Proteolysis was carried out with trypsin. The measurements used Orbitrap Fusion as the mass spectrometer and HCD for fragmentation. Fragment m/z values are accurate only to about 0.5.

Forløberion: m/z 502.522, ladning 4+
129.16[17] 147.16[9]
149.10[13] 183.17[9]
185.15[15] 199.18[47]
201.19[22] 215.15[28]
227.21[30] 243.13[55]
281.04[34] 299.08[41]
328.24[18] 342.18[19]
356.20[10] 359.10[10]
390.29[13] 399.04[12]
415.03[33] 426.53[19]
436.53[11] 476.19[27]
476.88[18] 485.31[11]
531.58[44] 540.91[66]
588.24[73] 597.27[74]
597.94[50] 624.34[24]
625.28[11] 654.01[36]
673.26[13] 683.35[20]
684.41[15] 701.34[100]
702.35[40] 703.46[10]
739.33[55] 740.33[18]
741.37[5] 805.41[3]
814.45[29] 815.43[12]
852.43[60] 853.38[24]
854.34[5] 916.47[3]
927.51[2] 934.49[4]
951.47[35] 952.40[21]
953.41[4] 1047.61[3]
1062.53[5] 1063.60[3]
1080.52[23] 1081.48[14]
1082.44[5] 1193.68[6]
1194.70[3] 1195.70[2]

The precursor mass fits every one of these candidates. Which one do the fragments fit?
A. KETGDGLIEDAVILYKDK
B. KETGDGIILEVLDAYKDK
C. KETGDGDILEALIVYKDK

Option B.

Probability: 99%
Marked peaks: 701.34 b7+ | 597.27 y10++ | 588.24 b6+ | 540.91 y9++ | 852.43 y7+ | 739.33 y6+ | 531.58 y14+++ | 702.35 b7+ 13C | 654.01 y11++ | 951.47 y8+ | 814.45 b8+ | 476.19 y8++ | 624.34 y5+ | 853.38 y7+ 13C | 1080.52 y9+ | 952.40 y8+ 13C | 683.35 b7-H2O+ or b13-H2O++ | 342.18 b3-NH3+ | 740.33 y6+ 13C | 129.16 y1-H2O+ | 1081.48 y9+ 13C | 390.29 y3+ | 815.43 b8+ 13C | 625.28 y5+ 13C | 436.53 y11+++ | 359.10 b3+ | 147.16 y1+ | 1193.68 y10+ | 1062.53 y9-H2O+ | 934.49 y8-NH3+ | 1063.60 y9-H2O+ 13C | 1194.70 y10+ 13C | 927.51 b9+